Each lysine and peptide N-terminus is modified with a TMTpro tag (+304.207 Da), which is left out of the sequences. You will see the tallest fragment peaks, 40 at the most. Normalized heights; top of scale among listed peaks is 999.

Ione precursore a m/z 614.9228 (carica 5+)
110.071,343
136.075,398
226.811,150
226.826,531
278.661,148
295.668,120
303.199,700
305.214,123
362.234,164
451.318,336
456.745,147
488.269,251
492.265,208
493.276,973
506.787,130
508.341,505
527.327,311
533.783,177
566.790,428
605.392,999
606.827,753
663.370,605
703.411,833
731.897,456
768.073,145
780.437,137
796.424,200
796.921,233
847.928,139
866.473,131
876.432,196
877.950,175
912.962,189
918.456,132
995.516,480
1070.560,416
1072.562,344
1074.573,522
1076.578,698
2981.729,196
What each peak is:
527.33 → y5
362.23 → b1
278.66 → b3++
456.75 → b6++
492.27 → b7++
533.78 → b8-H2O++
110.07 → imm H
305.21 → intact tag
Match: GGHVEQATFWTGLRPMTPDGTPVVGR (weak)
Observed mass: 3069.578 Da

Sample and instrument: Digestion: trypsin. Data acquired on Orbitrap Fusion Lumos.